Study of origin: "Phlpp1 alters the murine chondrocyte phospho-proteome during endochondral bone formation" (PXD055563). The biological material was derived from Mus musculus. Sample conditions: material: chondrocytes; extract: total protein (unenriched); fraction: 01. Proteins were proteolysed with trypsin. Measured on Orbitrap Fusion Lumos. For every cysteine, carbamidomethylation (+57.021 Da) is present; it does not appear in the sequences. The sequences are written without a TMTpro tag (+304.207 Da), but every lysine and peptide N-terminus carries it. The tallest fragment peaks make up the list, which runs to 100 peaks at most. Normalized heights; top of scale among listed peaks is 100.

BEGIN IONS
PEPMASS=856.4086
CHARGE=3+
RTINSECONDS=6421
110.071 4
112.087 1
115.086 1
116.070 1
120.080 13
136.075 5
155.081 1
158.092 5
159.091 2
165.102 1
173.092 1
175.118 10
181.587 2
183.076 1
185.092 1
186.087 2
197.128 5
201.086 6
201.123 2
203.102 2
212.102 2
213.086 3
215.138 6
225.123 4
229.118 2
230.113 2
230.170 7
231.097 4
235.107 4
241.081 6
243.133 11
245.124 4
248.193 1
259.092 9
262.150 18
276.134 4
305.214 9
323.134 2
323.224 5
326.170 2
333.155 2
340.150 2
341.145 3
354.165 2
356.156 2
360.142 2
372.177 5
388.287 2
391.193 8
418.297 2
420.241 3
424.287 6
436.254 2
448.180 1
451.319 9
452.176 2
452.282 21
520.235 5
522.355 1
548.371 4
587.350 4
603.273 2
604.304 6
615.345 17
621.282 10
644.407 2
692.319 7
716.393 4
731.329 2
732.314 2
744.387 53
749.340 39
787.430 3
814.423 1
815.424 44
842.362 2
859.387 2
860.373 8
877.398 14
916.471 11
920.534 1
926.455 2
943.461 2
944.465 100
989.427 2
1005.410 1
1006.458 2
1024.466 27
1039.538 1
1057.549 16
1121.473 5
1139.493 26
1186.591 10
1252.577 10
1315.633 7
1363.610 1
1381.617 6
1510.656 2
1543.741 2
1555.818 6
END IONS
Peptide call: FYEAELEELDFQGATEESR, probability 0.99
Mods: only the fixed ones | Chemical formula: C107[13C]7H168N24[15N]2O41 | Calculated mass: 2566.2036 Da | Mass error: +0.2 ppm | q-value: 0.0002 | Precursor neutral mass: 2566.204 Da
Explained peaks: 175.118 y(1), 262.150 y(2), 391.193 y(3), 520.235 y(4), 621.282 y(5), 692.319 y(6), 749.340 y(7), 877.398 y(8), 1024.466 y(9), 1139.493 y(10), 1252.577 y(11), 1381.617 y(12), 1510.656 y(13), 452.282 b(1), 615.345 b(2), 744.387 b(3), 815.424 b(4), 944.465 b(5), 1057.549 b(6), 1186.591 b(7), 1315.633 b(8), 1543.741 b(10), 158.092 y(1)-NH3, 245.124 y(2)-NH3, 603.273 y(5)-H2O, 731.329 y(7)-H2O, 732.314 y(7)-NH3, 859.387 y(8)-H2O, 860.373 y(8)-NH3, 1006.458 y(9)-H2O, 1121.473 y(10)-H2O, 1363.610 y(12)-H2O, 926.455 b(5)-H2O, 1039.538 b(6)-H2O, 424.287 a(1), 587.350 a(2), 716.393 a(3), 787.430 a(4), 916.471 a(5), 155.081 internal AT-H2O, 173.092 internal AT, 183.076 internal EA-H2O, 186.087 internal QG, 201.086 internal EA, 201.123 internal LD-CO, 203.102 internal TE-CO, 212.102 internal GAT-H2O, 213.086 internal TE-H2O, 215.138 internal EL-CO, 225.123 internal EL-H2O, 229.118 internal LD, 230.113 internal GAT, 231.097 internal TE, 241.081 internal EE-H2O, 243.133 internal EL, 259.092 internal EE, 276.134 internal FQ, 333.155 internal FQG, 354.165 internal ELE-H2O, 360.142 internal TEE, 372.177 internal ELE, 448.180 internal DFQG, 112.087 immonium R-NH3, 120.080 immonium F, 136.075 immonium Y, 305.214 tag ion